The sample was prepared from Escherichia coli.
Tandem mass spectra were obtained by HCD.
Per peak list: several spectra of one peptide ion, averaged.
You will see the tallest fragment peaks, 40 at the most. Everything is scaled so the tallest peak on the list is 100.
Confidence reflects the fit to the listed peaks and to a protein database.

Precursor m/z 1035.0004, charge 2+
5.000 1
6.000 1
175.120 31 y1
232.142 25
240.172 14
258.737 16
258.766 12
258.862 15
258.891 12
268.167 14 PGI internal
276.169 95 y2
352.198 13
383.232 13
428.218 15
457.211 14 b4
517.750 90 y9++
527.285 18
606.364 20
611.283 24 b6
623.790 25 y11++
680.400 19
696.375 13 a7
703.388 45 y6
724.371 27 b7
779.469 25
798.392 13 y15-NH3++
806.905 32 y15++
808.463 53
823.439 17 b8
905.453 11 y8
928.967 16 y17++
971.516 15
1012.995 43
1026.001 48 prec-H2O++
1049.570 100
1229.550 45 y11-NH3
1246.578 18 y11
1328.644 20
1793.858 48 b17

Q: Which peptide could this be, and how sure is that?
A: Q[Gln->pyro-Glu]TPFPGIVPDESDRAAETR
Probability correct: 99%
Not ruled out: -

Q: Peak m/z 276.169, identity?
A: m/z 276.169 represents y2, namely the last 2 residues (TR), charge 1+.

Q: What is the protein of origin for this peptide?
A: Cyclic di-GMP-binding protein (bcsB, P37652), residues 634 to 652.

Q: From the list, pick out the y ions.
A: y1, y2, y6, y8, y9, y11, y15 and y17.

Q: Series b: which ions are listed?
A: b4, b6, b7, b8 and b17.